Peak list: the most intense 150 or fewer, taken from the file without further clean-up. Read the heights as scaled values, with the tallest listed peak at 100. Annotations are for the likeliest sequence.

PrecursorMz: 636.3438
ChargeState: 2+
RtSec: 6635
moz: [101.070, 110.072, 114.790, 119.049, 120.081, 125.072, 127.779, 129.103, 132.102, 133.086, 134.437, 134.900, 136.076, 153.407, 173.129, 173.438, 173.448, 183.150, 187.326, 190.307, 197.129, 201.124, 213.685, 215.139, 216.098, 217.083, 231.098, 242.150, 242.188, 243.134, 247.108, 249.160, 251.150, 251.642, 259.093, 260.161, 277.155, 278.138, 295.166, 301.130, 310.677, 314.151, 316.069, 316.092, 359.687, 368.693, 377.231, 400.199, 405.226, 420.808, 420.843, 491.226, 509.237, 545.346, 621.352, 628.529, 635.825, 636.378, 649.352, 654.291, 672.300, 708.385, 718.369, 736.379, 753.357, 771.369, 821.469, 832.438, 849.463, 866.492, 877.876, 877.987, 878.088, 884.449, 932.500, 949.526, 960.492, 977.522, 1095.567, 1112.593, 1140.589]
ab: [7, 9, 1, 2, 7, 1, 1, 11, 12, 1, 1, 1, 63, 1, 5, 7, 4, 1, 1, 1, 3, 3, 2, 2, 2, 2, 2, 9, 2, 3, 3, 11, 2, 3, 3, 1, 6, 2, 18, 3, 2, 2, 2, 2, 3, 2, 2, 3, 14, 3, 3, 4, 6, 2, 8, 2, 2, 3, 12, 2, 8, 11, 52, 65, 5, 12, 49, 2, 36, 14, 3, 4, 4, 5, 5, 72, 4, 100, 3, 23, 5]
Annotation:
| m/z | ion |
|---|---|
| 977.522 | b8 |
| 949.526 | a8 |
| 736.379 | b6 |
| 136.076 | imm Y |
| 718.369 | b6-H2O |
| 821.469 | a7 |
| 849.463 | b7 |
| 1112.593 | a9 |
| 295.166 | y2 |
| 405.226 | b3 |
| 649.352 | b5 |
| 132.102 | y1 |
| 708.385 | a6 |
| 242.150 | LQ internal |
| 621.352 | a5 |
| 101.070 | imm Q |
| 120.081 | imm F |
| 277.155 | y2-H2O |
| 1140.589 | b9 |
| 173.129 | SL-CO internal |
| 960.492 | b8-NH3 |
| 359.687 | b6-H2O++ |
| 201.124 | SL internal |
| 832.438 | b7-NH3 |
| 368.693 | b6++ |
| 377.231 | a3 |
Proposed sequence: RTFPFSLQYI
Reliability: high
PTMs: none; Chemical formula: C62H90N14O15; Calculated mass: 1270.6710 Da; Precursor error: +1.6 ppm; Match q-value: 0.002; Source protein: Suppressor of cytokine signaling 5 (SOCS5, O75159); Protein positions: 478-487

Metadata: Taxonomy: Homo sapiens. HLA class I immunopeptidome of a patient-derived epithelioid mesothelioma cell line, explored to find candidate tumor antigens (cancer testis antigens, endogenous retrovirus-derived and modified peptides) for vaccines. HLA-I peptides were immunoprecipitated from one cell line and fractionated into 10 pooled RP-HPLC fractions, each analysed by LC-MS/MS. Cryomilled cells lysed in IGEPAL buffer; HLA-I complexes captured with W6/32 antibody, eluted with 10% acetic acid, RP-HPLC fractionated into 48 fractions concatenated to 10; nanoLC C18 Orbitrap Fusion DDA, HCD, no enzyme. Protease treatment was omitted before the peptides were measured. Mass spectrometer: Orbitrap Fusion.